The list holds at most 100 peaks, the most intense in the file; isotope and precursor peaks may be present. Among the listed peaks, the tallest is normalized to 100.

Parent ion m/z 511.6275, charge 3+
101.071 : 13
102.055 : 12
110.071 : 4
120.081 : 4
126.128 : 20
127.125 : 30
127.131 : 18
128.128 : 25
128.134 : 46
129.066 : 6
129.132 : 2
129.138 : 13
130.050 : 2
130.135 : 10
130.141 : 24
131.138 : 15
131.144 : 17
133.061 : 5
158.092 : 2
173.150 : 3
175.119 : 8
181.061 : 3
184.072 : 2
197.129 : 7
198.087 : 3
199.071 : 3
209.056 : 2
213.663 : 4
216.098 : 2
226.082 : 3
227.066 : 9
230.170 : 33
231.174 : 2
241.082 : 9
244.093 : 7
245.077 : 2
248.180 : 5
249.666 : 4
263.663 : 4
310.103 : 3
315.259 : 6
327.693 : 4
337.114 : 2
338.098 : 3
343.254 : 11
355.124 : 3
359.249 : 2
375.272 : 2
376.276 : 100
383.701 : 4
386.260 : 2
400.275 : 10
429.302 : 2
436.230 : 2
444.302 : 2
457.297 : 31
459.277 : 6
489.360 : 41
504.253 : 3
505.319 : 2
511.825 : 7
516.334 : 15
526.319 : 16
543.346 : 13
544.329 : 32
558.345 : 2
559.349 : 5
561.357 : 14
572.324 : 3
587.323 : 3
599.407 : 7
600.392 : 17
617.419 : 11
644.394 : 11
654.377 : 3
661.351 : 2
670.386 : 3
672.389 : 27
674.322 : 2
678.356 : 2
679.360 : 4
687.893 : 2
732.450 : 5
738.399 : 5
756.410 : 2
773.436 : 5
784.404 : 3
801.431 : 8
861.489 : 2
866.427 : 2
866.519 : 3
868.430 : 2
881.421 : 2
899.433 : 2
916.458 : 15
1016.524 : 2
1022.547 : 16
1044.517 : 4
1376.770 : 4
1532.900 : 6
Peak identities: imm(Q) = 101.071; imm(E) = 102.055; reporter = 126.128; reporter = 127.125; reporter = 127.131; reporter = 128.128; reporter = 128.134; reporter = 129.132; reporter = 129.138; reporter = 130.135; reporter = 130.141; reporter = 131.138; reporter = 131.144; int. SQ-H2O = 198.087; int. SQ = 216.098; int. ED-H2O = 227.066; intact tag = 230.170; intact tag 13C = 231.174; int. DQ = 244.093; int. ED = 245.077; a1 = 315.259; b1 = 343.254; y1-NH3 = 359.249; y1 = 376.276; b2 = 400.275; a3 = 429.302; b3 = 457.297; y2 = 489.360; a4 = 516.334; b4-H2O = 526.319; b4 = 544.329; y3-H2O = 599.407; y3-NH3 = 600.392; y3 = 617.419; a5 = 644.394; b5-H2O = 654.377; b5 = 672.389; y4 = 732.450; a6 = 773.436; b6-NH3 = 784.404; b6 = 801.431; y5 = 861.489; b7-NH3 = 899.433; b7 = 916.458; a8 = 1016.524; b8 = 1044.517
Leading candidate: [+229.1629]-LGGSQEDQIK[+229.1629]
Confidence: 99%
Modified residues: a TMT 6/10/11-plex tag on the N-terminus and a TMT 6/10/11-plex tag on K10
Chemical formula: C60[13C]8H115N15[15N]2O22
Calculated mass: 1531.8612 Da
Mass error: -0.3 ppm
Intensity explained: 76%
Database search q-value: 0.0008
Neutral mass: 1531.861 Da
Order taken from the database: none

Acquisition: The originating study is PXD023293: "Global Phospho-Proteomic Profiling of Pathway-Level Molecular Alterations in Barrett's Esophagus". The sample was taken from Homo sapiens. Experimental condition: material: esophageal biopsy; multiplexed: Barrett's esophagus, paired adjacent normal and non-Barrett's control biopsies. The proteins underwent trypsin digestion. The measurements were made on Q Exactive HF-X. Fragment m/z values are singly charged equivalents where a charge could be assigned, and as recorded otherwise.